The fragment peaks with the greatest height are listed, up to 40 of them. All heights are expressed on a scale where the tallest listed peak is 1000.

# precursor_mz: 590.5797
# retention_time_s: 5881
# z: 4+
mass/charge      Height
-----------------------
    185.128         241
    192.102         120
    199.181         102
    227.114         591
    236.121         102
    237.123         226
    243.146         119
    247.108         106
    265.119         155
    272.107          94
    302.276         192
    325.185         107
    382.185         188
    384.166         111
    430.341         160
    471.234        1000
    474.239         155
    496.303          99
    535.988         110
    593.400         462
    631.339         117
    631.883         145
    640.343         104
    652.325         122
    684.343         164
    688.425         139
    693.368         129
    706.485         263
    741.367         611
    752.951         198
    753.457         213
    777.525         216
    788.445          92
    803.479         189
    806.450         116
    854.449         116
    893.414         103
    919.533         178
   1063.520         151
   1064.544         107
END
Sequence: LAMSAIGGLIHQSLLLGGGVPFHA
Assignment confidence: highly likely
Mods: none; Chemical formula: C108H175N29O28S; Monoisotopic mass: 2358.2882 Da; Mass error: +0.6 ppm; Backbone bonds with an ion: 8 of 23; Protein's organism: Ectocarpus siliculosus; Precursor neutral mass: 2358.290 Da; Order taken from the database: L1-A2, M3-A5, I6-S13, G18-V20, P21-F22, H23-A24
What each peak is: y2 at 227.114; y4 at 471.234; y4^2 at 236.121; y7 at 684.343; y8 at 741.367; y9 at 854.449; b2 at 185.128; b5 at 474.239; b13^2 at 640.343; b13-H2O^2 at 631.339; int(PFH) at 382.185

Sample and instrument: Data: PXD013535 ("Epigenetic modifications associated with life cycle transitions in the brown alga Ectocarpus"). organism=Ectocarpus siliculosus. Sample conditions: strain: Ec32; material: histones from isolated nuclei; extract: acid-extracted histones, SDS-PAGE gel band, protease digest. The digestion used trypsin. Spectra were recorded on Q Exactive HF-X using HCD fragmentation.